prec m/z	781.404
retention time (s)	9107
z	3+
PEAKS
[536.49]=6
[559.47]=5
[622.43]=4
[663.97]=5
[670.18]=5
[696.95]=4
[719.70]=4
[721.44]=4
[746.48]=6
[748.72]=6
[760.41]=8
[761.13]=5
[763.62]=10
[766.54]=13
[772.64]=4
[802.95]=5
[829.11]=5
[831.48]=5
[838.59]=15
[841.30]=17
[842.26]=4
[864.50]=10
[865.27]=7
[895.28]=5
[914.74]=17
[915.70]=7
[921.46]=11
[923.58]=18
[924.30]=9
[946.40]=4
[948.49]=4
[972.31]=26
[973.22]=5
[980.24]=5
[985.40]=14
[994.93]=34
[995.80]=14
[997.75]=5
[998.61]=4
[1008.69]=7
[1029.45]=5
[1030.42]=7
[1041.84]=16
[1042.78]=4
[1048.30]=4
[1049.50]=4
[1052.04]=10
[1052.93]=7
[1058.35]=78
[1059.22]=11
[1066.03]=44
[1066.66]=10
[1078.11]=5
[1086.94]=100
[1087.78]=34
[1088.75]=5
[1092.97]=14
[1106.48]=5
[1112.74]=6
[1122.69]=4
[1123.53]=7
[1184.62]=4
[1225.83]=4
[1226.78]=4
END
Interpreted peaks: 622.43 (y5), 721.44 (y6 +V), 1112.74 (y9 +DYL), 1225.83 (y10 +I), 841.30 (y14 2+), 914.74 (y15 2+ +F), 972.31 (y16 2+ +D), 1058.35 (y18 2+ +GD), 1086.94 (y19 2+ +G)
What it could be: {"[Carbamidomethyl]-LGGDDFDQVIIDYLVAEFKK": "favoured, 70%"}

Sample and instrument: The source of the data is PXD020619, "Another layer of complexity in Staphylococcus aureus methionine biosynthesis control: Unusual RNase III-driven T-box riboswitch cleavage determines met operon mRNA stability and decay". The origin of the sample is Staphylococcus aureus subsp. aureus str. Newman. The sample: strain: Newman; material: cells; medium: chemically defined medium without methionine; treatment: methionine addition after methionine deprivation; dose: 10 mM methionine; time: 240 min after methionine addition; method: Orbitrap Elite, label-free. The protease used was trypsin. Peptides were fragmented with CID. The fragment scans are low resolution (about ±0.5 m/z).